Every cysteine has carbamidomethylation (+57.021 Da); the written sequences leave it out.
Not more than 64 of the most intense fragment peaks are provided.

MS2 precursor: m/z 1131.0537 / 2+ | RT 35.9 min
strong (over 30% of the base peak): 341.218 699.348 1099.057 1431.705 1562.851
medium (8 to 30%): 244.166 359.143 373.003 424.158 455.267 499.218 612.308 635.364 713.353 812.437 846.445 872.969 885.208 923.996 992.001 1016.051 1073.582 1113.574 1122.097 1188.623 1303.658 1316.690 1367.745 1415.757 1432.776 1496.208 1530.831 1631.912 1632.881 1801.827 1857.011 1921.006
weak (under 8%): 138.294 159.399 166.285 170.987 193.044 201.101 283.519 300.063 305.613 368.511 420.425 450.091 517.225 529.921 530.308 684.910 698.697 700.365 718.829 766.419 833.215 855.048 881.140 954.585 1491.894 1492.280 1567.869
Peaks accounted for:
244.166 y2+
341.218 y3+
455.267 y4+
499.218 b6-H2O+
517.225 b6+
612.308 b7-H2O+
699.348 y6+
713.353 b8-H2O+
1099.057 p-CH4SO++
1431.705 y12+
Candidate: TEGGATLTVKDDQVFPM[Oxidation]NPPK
Match confidence: 0.80
Alternatives: none
Measured neutral mass: 2260.093 Da

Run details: The sample comes from Homo sapiens. enzyme=trypsin. Peptides were fragmented with HCD.